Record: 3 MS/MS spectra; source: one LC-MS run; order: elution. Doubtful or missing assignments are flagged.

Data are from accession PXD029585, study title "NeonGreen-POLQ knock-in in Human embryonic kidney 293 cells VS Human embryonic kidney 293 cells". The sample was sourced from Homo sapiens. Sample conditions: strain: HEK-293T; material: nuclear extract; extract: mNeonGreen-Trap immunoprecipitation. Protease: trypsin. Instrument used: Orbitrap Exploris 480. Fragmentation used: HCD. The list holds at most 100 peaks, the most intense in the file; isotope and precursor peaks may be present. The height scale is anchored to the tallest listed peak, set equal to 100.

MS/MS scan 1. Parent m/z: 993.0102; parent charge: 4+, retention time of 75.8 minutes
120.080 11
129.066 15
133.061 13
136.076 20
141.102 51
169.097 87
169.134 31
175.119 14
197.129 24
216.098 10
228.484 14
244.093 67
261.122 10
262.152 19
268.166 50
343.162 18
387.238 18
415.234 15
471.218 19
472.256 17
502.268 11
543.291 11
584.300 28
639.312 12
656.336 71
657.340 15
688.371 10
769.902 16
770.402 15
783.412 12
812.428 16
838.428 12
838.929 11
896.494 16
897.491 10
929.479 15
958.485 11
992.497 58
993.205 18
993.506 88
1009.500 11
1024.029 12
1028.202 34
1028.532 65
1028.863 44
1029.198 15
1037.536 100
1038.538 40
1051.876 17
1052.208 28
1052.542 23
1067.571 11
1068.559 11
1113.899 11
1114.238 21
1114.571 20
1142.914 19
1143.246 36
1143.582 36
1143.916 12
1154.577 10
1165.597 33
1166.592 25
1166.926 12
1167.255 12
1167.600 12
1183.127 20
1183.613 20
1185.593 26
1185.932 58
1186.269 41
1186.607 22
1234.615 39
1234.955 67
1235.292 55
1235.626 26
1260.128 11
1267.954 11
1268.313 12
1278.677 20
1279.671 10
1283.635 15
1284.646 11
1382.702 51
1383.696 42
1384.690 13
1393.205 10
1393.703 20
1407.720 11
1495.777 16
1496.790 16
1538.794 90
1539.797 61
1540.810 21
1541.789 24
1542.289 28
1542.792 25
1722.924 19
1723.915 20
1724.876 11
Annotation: nothing assigned
Sequence: unassigned

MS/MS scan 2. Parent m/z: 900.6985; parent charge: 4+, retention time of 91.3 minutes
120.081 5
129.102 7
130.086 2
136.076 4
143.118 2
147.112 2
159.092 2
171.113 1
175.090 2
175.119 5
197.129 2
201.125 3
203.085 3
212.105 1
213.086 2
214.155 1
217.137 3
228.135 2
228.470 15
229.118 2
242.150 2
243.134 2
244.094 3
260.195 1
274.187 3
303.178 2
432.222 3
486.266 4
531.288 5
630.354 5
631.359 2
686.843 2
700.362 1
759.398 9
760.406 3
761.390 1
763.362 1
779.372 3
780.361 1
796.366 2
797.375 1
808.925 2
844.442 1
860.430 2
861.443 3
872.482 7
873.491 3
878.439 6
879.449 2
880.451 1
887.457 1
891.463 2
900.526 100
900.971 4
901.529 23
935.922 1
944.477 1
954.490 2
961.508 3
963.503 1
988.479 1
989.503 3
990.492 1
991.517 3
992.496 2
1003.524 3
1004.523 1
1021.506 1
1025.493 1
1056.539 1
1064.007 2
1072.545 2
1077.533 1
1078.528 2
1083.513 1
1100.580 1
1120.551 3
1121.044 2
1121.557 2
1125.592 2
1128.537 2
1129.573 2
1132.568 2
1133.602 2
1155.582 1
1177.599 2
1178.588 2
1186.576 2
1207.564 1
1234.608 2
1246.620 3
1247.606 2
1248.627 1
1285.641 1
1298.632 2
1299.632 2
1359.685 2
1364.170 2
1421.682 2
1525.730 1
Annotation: 175.119 is y1+ +R; 303.178 is y2+ +Q; 432.222 is y3+ +E; 531.288 is y4+ +V; 630.354 is y5+ +V; 759.398 is y6+ +E; 872.482 is y7+ +L; 1003.524 is y8+ +M; 1132.568 is y9+ +E; 1246.620 is y10+ +N; 1359.685 is y11+ +L; 203.085 is b2+ +MA; 796.366 is b7+; 1025.493 is b9+ +KT; 1525.730 is b13+; 763.362 is b13++; 935.922 is b16++ +SEE; 1064.007 is b18++ +KQ; 1120.551 is b19++ +I; 1298.632 is b22++ +LNE; 1364.170 is b23++ +M; 990.492 is b25+++ +LE; 1056.539 is b27+++ +VV; 175.090 is a2+; 631.359 is y5+ isotope; 760.406 is y6+ isotope; 797.375 is b7+ isotope; 873.491 is y7+ isotope; 1004.523 is y8+ isotope; 1121.044 is b19++ isotope
Sequence: MAVEDHLKTEEELSEEKQILNEMLEVVEQR isolated at M+1
Probability: 99%
Lower-ranked matches: none

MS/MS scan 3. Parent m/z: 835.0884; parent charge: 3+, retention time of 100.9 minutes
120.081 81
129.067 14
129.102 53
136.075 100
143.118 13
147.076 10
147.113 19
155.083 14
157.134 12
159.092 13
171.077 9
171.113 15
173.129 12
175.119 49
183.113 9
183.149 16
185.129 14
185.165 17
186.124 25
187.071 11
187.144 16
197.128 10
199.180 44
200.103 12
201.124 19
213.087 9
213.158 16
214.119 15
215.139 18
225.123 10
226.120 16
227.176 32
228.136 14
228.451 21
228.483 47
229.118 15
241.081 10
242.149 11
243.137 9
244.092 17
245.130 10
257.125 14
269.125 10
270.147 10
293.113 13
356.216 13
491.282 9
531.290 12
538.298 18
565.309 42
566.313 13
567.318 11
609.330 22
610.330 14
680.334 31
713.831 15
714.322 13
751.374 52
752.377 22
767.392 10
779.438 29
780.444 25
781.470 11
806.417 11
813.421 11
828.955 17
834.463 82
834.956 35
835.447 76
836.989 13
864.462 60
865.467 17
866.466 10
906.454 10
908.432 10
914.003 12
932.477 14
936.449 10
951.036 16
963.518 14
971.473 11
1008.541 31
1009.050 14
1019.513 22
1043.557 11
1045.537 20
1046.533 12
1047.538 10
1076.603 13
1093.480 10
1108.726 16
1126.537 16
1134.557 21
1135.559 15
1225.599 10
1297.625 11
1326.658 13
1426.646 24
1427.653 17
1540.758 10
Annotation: 175.119 is y1+ +R; 565.309 is y5+; 680.334 is y6+ +D; 751.374 is y7+ +A; 864.462 is y8+ +L; 963.518 is y9+ +V; 1076.603 is y10+ +L; 1134.557 is b10+; 1297.625 is b11+ +Y; 1426.646 is b12+ +E; 713.831 is b12++; 244.092 is internal ADG; 120.081 is imm. F; 136.075 is imm. Y; 566.313 is y5+ isotope; 752.377 is y7+ isotope; 865.467 is y8+ isotope; 866.466 is y8+ 2nd isotope; 1135.559 is b10+ isotope; 1427.653 is b12+ isotope
Sequence: YGLFQHICTAYELVLADGSFVR isolated at M+1
Probability: 90%
Lower-ranked matches: none